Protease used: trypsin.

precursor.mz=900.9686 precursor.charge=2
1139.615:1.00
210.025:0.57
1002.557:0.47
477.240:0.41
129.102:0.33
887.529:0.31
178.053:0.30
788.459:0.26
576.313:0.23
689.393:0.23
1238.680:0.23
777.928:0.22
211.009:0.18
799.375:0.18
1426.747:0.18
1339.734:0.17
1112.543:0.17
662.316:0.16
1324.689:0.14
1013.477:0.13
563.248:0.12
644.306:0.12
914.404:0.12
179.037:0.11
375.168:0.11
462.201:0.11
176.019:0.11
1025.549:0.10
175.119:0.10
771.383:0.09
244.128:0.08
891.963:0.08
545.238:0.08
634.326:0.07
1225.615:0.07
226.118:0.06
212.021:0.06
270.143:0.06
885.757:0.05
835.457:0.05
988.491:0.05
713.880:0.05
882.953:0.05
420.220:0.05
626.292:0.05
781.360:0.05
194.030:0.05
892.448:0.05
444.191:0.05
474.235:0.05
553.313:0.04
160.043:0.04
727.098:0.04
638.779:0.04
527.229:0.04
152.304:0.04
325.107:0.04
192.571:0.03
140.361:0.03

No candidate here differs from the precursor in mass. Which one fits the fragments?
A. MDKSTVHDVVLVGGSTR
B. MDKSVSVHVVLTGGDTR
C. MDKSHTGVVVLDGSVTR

Choice A, MDKSTVHDVVLVGGSTR. Matched b and y fragment ions: 25 for A, 8 for B and 9 for C.

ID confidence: high
Peaks accounted for: 175.12 y1, 244.13 internal DK, 375.17 b3, 420.22 y4, 444.19 b4-H2O, 462.20 b4, 477.24 y5, 545.24 b5-H2O, 563.25 b5, 576.31 y6, 634.33 a6, 644.31 b6-H2O, 662.32 b6, 689.39 y7, 713.88 y14++, 771.38 a7, 777.93 y15++, 781.36 b7-H2O, 788.46 y8, 799.38 b7, 835.46 y16++, 887.53 y9, 891.96 precursor-H2O++, 892.45 precursor-NH3++, 914.40 b8, 1002.56 y10, 1013.48 b9, 1112.54 b10, 1139.62 y11, 1225.62 b11, 1238.68 y12, 1324.69 b12, 1339.73 y13, 1426.75 y14